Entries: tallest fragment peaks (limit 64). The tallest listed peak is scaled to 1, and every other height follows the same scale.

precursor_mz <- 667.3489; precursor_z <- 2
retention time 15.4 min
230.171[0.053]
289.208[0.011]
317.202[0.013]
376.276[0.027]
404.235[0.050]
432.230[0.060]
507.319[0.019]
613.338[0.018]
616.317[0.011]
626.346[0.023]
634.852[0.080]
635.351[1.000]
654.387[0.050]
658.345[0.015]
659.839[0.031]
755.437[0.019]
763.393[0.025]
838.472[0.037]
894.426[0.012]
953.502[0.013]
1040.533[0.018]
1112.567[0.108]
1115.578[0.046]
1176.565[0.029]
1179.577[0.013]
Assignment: (tmt)-SDM(ox)TFMK(tmt)
Assignment confidence: very likely, 90%
Other possibilities: none close
Backbone bonds with an ion: 6 of 6
From protein: FAS1 domain-containing protein (CHLRE_09g394200v5, A0A2K3DDA0)
Position in protein: 36-42
Observed mass: 1332.683 Da
Assigned peaks:
230.171	cleaved tag
289.208	a1+
317.202	b1+
376.276	y1+
404.235	a2+
432.230	b2+
507.319	y2+
616.317	b4-CH4SO+
635.351	precursor-CH4SO++
654.387	y3+
658.345	precursor-H2O++
755.437	y4+
838.472	y5-CH4SO+
894.426	b6-CH4SO+
953.502	y6-CH4SO+

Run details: Source organism: Chlamydomonas reinhardtii. The sample: material: extracellular vesicles from culture medium. The protein sample was treated with trypsin for digestion. Data were collected with HCD fragmentation on Orbitrap Fusion.